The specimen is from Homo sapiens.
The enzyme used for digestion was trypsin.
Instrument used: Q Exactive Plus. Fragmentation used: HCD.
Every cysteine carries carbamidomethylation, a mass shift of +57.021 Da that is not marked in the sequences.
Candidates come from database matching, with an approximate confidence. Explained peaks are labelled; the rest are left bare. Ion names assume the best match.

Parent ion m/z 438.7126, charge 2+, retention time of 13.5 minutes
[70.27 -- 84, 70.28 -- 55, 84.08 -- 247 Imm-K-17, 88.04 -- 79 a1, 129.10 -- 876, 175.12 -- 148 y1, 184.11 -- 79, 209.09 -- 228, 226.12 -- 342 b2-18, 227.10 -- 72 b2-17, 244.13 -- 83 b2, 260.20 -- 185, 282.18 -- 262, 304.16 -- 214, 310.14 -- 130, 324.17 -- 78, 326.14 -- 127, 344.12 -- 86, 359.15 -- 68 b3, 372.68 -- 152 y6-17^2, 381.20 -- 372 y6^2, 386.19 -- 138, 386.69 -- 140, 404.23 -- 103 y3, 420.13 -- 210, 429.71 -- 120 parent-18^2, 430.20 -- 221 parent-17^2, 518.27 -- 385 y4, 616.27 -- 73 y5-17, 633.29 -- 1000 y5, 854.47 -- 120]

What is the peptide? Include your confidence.
* DKDNTQR [98%]

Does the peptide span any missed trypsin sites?
1 in total, after K2.